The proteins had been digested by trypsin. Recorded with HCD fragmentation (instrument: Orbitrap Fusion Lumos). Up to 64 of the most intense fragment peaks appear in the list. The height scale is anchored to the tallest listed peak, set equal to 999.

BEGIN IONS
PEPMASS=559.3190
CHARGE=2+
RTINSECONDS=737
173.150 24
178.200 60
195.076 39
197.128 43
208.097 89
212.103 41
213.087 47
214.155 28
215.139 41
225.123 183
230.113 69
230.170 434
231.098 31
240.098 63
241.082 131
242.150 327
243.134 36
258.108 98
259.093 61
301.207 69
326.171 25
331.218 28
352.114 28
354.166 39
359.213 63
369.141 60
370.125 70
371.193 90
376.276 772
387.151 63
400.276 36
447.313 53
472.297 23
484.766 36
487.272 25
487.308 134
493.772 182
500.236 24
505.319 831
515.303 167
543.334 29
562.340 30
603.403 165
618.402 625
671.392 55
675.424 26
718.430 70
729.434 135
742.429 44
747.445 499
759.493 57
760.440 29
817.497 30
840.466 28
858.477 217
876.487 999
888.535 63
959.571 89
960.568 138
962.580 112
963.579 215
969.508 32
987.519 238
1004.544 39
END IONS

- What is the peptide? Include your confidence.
  IQEELEK(tmt) [0.95]

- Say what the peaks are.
  214.155 a2, 215.139 EL-CO internal, 225.123 b2-NH3, 230.113 QE-CO internal, 230.170 tag ion, 231.098 EE-CO internal, 240.098 QE-H2O internal, 241.082 EE-H2O internal, 242.150 b2, 243.134 EL internal, 258.108 QE internal, 259.093 EE internal, 354.166 b3-NH3, 369.141 QEE-H2O internal, 371.193 b3, 376.276 y1, 387.151 QEE internal, 487.308 y2-H2O, 493.772 y6-H2O^2+, 500.236 b4, 505.319 y2, 618.402 y3, 729.434 y4-H2O, 747.445 y4, 858.477 y5-H2O, 876.487 y5, 987.519 y6-NH3, 1004.544 y6

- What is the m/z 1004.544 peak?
  The ion y6 gives the peak at m/z 1004.544; it corresponds to the last 6 residues (QEELEK), charge 1+.

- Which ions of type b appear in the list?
  b2, b3 and b4.

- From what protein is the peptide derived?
  Ribosome-binding protein 1 (Rrbp1, Q99PL5), residues 1520 to 1526; number of other genes with the same peptide: 5.